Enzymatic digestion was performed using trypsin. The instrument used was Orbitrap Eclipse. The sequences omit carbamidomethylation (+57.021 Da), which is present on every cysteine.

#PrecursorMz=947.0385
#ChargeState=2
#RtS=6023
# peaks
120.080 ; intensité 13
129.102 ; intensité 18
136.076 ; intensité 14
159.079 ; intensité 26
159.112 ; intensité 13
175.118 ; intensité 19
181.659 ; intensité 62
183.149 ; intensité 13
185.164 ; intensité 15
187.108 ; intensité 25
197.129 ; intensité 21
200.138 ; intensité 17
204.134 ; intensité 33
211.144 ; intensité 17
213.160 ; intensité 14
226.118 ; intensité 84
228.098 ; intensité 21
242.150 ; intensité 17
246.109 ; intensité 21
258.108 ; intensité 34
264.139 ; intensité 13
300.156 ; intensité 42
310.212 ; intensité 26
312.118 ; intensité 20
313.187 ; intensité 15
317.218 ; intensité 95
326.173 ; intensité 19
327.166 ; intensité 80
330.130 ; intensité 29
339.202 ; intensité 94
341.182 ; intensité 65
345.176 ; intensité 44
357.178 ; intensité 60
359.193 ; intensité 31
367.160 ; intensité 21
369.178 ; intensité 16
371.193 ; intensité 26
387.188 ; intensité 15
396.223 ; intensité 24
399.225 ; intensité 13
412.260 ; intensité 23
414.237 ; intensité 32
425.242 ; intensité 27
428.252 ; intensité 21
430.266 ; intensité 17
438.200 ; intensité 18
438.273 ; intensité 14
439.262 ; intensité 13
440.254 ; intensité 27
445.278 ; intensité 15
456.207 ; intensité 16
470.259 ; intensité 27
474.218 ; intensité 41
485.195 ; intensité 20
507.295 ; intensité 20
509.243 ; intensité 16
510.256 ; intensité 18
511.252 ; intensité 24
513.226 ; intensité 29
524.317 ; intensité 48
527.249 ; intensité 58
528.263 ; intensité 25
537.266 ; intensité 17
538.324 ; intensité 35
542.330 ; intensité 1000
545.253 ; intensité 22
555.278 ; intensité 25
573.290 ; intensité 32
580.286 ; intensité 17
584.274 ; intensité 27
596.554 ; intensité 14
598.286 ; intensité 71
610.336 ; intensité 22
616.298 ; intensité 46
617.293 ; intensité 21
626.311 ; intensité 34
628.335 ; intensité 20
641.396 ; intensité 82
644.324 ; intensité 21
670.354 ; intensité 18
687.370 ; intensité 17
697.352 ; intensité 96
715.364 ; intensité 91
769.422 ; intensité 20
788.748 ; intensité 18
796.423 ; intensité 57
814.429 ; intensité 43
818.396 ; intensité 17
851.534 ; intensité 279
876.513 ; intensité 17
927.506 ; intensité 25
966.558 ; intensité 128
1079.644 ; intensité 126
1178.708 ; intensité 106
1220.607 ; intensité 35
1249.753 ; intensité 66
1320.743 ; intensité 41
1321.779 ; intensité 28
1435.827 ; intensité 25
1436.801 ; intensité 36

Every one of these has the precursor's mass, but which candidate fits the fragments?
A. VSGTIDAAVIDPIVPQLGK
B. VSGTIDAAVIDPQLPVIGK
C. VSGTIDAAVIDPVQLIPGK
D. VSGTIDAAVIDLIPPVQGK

Option: A; peptide: VSGTIDAAVIDPIVPQLGK.

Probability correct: 99%
Ions assigned: 542.330 = y5, 851.534 = y8, 966.558 = y9, 1079.644 = y10, 1178.708 = y11, 697.352 = b8-H2O, 317.218 = y3, 339.202 = int(PQL), 715.364 = b8, 226.118 = b3-H2O, 641.396 = y6, 327.166 = b4-H2O, 1249.753 = y12, 357.178 = int(DAAV), 796.423 = b9-H2O, 345.176 = b4, 814.429 = b9, 300.156 = int(IDA), 258.108 = int(DAA), 626.311 = b7-H2O, 204.134 = y2, 573.290 = b6, 359.193 = int(SGTI), 440.254 = b5-H2O, 425.242 = int(VIDP), 310.212 = int(PIV), 371.193 = int(IDAA), 555.278 = b6-H2O, 1435.827 = y14, 927.506 = b10, 187.108 = b2, 396.223 = int(PQLG), 246.109 = int(SGT), 197.129 = int(VP), 644.324 = b7, 428.252 = y4-NH3, 228.098 = int(SGT-H2O), 326.173 = int(IDP), 129.102 = y1-H2O, 687.370 = a8, 211.144 = int(PI), 242.150 = int(QL), 445.278 = y4, 387.188 = int(GTID), 185.164 = int(VI-CO), 438.273 = int(IVPQ), 213.160 = int(VI), 183.149 = int(PI-CO), 399.225 = int(AVID), 159.112 = a2